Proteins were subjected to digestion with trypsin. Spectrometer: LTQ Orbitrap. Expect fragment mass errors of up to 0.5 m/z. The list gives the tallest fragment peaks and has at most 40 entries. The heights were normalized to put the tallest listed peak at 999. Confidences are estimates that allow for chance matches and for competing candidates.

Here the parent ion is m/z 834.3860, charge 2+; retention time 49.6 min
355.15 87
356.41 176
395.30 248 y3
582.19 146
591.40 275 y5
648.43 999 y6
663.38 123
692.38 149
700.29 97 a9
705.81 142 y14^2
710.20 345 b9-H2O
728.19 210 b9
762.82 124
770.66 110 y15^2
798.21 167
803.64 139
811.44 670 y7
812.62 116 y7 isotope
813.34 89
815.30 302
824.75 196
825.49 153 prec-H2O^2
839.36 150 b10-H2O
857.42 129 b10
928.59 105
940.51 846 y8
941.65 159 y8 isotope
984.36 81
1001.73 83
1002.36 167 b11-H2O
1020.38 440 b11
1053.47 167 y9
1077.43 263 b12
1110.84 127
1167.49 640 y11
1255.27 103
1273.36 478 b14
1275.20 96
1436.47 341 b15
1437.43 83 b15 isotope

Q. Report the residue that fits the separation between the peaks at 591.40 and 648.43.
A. The gap is 57.03, which matches glycine (G), residue mass 57.02.

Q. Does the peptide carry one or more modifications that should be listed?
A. None.

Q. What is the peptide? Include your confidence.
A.
* AGEGGEGGIEYGPVYGR 0.99

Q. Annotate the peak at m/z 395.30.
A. m/z 395.30 is y3: the last 3 residues (YGR), charge 1+.

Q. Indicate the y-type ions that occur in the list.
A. y3, y5, y6, y7, y8, y9, y11, y14 and y15.

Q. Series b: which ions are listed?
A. b9, b10, b11, b12, b14 and b15.

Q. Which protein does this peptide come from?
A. Major ampullate spidroin 3B variant 1 (MaSp3B1, A0A8X6QY90), residues 618 to 634.